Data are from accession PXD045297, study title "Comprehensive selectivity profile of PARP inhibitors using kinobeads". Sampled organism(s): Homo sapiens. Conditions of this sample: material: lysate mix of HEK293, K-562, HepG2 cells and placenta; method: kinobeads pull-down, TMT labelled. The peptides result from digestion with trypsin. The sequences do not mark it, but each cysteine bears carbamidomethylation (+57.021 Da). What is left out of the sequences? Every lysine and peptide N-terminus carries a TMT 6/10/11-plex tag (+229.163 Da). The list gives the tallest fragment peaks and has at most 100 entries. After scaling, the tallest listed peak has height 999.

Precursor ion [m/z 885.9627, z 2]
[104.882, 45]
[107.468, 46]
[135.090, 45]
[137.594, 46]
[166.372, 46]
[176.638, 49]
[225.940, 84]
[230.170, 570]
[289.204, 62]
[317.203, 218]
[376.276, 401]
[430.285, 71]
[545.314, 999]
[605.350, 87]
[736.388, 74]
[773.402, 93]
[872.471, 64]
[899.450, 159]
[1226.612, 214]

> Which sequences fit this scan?
SLDPMVYMNDK
Est. probability: 99%
Other candidates: -

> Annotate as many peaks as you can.
376.276 y1 | 605.350 y3 | 736.388 y4 | 899.450 y5 | 1226.612 y8 | 317.203 b1 | 430.285 b2 | 545.314 b3 | 773.402 b5 | 872.471 b6 | 289.204 a1 | 230.170 tag ion

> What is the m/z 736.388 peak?
The ion at m/z 736.388 is y4, corresponding to the last 4 residues (MNDK), charge 1+.

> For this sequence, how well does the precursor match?
m/z calculated: 885.9622. Resulting error: +0.6 ppm.